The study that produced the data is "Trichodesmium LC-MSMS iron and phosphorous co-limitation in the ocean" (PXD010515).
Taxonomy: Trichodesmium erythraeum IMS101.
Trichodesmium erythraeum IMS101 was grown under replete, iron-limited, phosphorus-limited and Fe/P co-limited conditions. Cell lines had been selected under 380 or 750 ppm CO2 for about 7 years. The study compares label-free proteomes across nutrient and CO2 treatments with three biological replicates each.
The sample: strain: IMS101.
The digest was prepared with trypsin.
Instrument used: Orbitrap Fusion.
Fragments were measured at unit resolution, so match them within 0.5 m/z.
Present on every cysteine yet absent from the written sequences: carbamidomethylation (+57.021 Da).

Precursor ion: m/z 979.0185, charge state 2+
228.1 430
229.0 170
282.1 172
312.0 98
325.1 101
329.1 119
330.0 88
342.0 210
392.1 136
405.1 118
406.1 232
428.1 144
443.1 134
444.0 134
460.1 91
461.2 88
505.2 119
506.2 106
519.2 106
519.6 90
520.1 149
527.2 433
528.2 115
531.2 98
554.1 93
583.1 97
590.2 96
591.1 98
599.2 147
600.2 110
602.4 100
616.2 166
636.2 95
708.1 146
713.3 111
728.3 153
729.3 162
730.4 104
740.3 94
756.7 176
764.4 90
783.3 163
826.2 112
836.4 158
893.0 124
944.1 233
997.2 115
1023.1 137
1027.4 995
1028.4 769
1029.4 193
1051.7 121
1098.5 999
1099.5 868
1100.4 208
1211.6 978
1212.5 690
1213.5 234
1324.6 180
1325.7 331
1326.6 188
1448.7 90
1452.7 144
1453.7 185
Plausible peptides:
- INNYQIIAPTTWNVGPR (confidence 99%)
Modified residues: none
Precursor mass error: +0.4 ppm
Share of listed intensity explained: 52%
Source protein: Hydrogen:quinone oxidoreductase (Tery_3368, Q10Z54)
Protein positions: 459-475
Precursor neutral mass: 1956.022 Da
Stretches of unproven order: I1-N2, P9-N13, G15-R17
Labelled peaks:
1098.5 → y(10)
1027.4 → y(9)
1211.6 → y(11)
1099.5 → y(10) isotope
1028.4 → y(9) isotope
1212.5 → y(11) isotope
228.1 → b(2)
342.0 → b(3)
1324.6 → y(12)
616.2 → b(5)-NH3
729.3 → b(6)-NH3
728.3 → y(6) or b(6)-H2O
1452.7 → y(13)
428.1 → y(4)
505.2 → b(4)
329.1 → y(3)
325.1 → b(3)-NH3